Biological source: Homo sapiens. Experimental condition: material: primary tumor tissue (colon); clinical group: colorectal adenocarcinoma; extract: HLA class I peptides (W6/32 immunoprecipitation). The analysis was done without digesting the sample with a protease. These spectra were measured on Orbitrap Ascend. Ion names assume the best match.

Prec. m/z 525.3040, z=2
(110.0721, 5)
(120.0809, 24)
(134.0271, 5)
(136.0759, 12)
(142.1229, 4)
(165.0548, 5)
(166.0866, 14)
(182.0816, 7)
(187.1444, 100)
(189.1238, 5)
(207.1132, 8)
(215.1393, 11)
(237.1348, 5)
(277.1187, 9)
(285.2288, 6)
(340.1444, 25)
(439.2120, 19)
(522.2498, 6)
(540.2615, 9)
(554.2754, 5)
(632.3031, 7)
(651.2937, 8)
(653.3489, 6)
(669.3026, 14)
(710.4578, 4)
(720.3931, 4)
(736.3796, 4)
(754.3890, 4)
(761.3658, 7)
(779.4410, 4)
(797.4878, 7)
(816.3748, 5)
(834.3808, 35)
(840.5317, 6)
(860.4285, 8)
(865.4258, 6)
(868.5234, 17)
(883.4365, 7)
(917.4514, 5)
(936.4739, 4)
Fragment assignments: y1 182.0816, y3 340.1444, b6 710.4578, b7 797.4878, b8 868.5234, a8 840.5317, Y immonium 136.0759
Likeliest peptide: ILRLVDSAY
Estimated confidence: good, 90%
Other contenders: none
Formula: C48H80N12O14
Theoretical neutral mass: 1048.5917 Da
Precursor error: +1.7 ppm
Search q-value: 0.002
From protein: Caspase recruitment domain-containing protein 10 (CARD10, Q9BWT7)
Protein positions: 731-739
Taxon: Homo sapiens
Precursor neutral mass: 1048.593 Da
Further peaks fit a co-eluting peptide: TIMAHVTEF (2+, m/z 524.76): y1 166.0866, b2 215.1393, b5 554.2754, y5 632.3031, b7 754.3890, y7 834.3808, b8 883.4365